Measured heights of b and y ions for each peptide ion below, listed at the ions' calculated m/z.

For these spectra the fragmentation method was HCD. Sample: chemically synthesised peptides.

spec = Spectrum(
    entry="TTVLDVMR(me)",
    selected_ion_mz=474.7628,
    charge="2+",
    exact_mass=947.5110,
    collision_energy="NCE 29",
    mz=[189.135,203.103,302.171,320.175,373.715,419.243,534.270,647.354,746.423,847.471],
    rel=[8.00,28.00,6.00,4.00,2.00,22.00,56.98,100.00,87.01,5.00],
    label=["y1","b2","b3","y2","y6++","y3","y4","y5","y6","y7"]
)

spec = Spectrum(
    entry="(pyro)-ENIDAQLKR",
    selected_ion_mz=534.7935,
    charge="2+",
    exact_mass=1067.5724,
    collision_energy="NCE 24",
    mz=[175.119,226.082,303.214,308.200,339.166,365.714,416.298,422.256,454.193,479.277,525.230,544.357,615.394,653.289,730.421,766.373,843.505],
    rel=[52.98,8.00,34.01,100.00,37.01,45.00,36.01,37.99,56.98,4.00,29.00,33.01,50.00,10.00,33.01,7.00,2.00],
    label=["y1","b2","y2","y5++","b3","y6++","y3","y7++","b4","y8++","b5","y4","y5","b6","y6","b7","y7"]
)

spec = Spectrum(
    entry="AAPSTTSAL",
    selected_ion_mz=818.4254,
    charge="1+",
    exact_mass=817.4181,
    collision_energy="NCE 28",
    mz=[203.139,240.134,290.171,327.166,391.219,428.214,492.266,529.262,616.294,676.351,687.331,747.388],
    rel=[1.00,3.00,3.00,4.00,4.00,5.00,6.00,7.00,11.00,100.00,12.00,3.00],
    label=["y2","b3","y3","b4","y4","b5","y5","b6","b7","y7","b8","y8"]
)

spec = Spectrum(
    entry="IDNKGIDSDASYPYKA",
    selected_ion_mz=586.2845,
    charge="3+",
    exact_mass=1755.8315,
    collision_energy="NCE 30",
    mz=[218.150,229.118,239.637,321.168,343.161,378.698,381.213,422.214,471.256,478.266,479.727,515.246,528.278,558.762,641.329,707.846,728.361,756.389,764.868,799.398,822.381,843.421,914.425,958.448,1001.457,1029.485,1116.484,1279.580,1286.590],
    rel=[34.01,14.00,13.00,9.00,2.00,6.00,10.00,2.00,2.00,100.00,23.00,4.00,10.00,3.00,27.00,3.00,26.00,9.00,8.00,14.00,18.99,3.00,6.00,13.00,5.00,4.00,11.00,2.00,5.00],
    label=["y2","b2","y4++","y5++","b3","b7++","y3","b8++","b4","y4","b9++","b10++","b5","b11++","y5","y13++","y6","b7","y14++","y7","y15++","b8","y8","b9","y9","b10","y10","b12","y12"]
)

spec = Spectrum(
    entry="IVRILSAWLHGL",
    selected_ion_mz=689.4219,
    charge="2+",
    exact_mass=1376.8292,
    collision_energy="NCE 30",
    mz=[132.102,189.123,213.160,326.182,369.261,439.266,470.292,526.834,595.364,623.875,625.346,632.880,682.461,753.498,939.577,1052.661],
    rel=[9.00,2.00,18.01,95.02,5.00,12.00,5.00,4.00,54.00,33.01,6.00,17.00,5.00,18.99,41.99,100.00],
    label=["y1","y2","b2","y3","b3","y4","b8++","b9++","b10++","b11++","y5","y11++","b6","b7","b8","b9"]
)

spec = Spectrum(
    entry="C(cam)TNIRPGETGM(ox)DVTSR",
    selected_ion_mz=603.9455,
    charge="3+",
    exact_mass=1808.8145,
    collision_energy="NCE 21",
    mz=[175.119,262.086,262.151,323.160,363.199,376.129,441.703,462.267,464.719,489.213,515.243,543.753,577.294,583.261,617.271,645.314,661.312,674.785,717.854,724.329,774.875,781.351,825.399,882.399],
    rel=[3.00,25.00,4.00,6.00,4.00,5.00,11.00,5.00,12.00,4.00,4.00,4.00,14.00,50.00,5.00,21.00,37.99,5.00,26.00,4.00,100.00,11.00,13.00,4.00],
    label=["y1","b2","y2","b5++","y3","b3","y8++","y4","b8++","b4","b9++","b10++","y5","y11++","b11++","b5","y12++","b12++","y13++","y6","y14++","y7","y15++","y8"]
)

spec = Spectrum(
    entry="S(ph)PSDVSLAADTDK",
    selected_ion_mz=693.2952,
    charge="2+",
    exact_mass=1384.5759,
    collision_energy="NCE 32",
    mz=[147.113,262.140,265.058,363.187,467.117,478.214,549.251,609.796,620.289,733.373,820.405,919.473,1034.500,1121.532],
    rel=[18.99,18.99,14.00,32.01,7.00,21.00,30.00,4.00,40.99,27.00,100.00,37.99,42.99,16.00],
    label=["y1","y2","b2","y3","b4","y4","y5","y12++","y6","y7","y8","y9","y10","y11"]
)

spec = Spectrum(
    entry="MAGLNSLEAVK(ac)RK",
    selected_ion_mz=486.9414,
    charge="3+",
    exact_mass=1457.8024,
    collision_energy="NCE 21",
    mz=[203.085,260.106,486.795,543.817,600.359,628.870,664.388,772.468],
    rel=[14.00,2.00,3.00,9.00,4.00,100.00,81.98,1.00],
    label=["b2","b3","y8++","y9++","y10++","y11++","y12++","y6"]
)

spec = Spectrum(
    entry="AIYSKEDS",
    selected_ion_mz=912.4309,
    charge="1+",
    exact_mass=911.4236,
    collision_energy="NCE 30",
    mz=[185.128,348.192,435.224,478.214,563.319,565.246,692.361,728.310,807.388],
    rel=[39.99,52.98,36.01,77.98,26.00,96.00,100.00,68.99,70.02],
    label=["b2","b3","b4","y4","b5","y5","b6","y6","b7"]
)

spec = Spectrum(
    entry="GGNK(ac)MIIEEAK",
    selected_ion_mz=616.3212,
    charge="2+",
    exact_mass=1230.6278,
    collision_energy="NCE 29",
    mz=[115.050,147.113,218.150,229.093,347.193,399.199,476.235,502.278,530.239,559.300,589.319,643.323,702.403,833.444,1003.549],
    rel=[5.00,31.01,28.00,13.00,22.00,37.01,35.01,17.00,14.00,17.00,73.00,6.00,74.02,100.00,22.00],
    label=["b2","y1","y2","b3","y3","b4","y4","y8++","b5","y9++","y5","b6","y6","y7","y8"]
)

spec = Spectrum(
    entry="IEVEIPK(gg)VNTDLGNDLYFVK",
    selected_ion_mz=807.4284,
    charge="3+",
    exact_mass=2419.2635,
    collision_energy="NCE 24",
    mz=[147.113,243.134,246.181,342.202,393.250,471.245,584.329,669.397,681.382,784.424,870.452,898.467,918.978,955.488,975.520,1040.042,1068.572,1089.576,1154.097,1183.599,1284.647,1398.690,1497.758],
    rel=[2.00,37.01,2.00,11.00,3.00,20.00,11.00,2.00,1.00,1.00,1.00,2.00,100.00,13.00,14.00,8.00,5.00,22.00,3.00,3.00,2.00,4.00,2.00],
    label=["y1","b2","y2","b3","y3","b4","b5","y5","b6","y6","y14++","y7","y15++","y8","y16++","y17++","y9","y18++","y19++","y10","y11","y12","y13"]
)

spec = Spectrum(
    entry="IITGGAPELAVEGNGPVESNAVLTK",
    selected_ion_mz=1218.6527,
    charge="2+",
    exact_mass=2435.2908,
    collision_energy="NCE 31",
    mz=[147.113,227.175,248.160,328.223,361.245,385.245,442.266,460.313,513.303,531.350,645.393,732.425,739.398,852.483,861.468,923.520,962.505,1022.588,1026.534,1057.589,1105.569,1114.610,1151.631,1228.653,1285.675,1414.717,1513.786,1584.823,1697.907,1924.002],
    rel=[21.79,23.07,53.86,6.41,85.89,6.41,12.82,30.76,51.27,24.35,16.66,60.25,29.49,17.94,46.14,30.76,33.33,6.41,5.13,37.18,3.85,79.49,8.97,25.63,100.00,84.62,52.59,50.00,17.94,43.58],
    label=["y1","b2","y2","b3","y3","b4","b5","y4","b6","y5","y6","y7","b8","b9","y8","b10","y19++","b11","y21++","y10","y23++","y11","b12","y12","y13","y14","y15","y16","y17","y19"]
)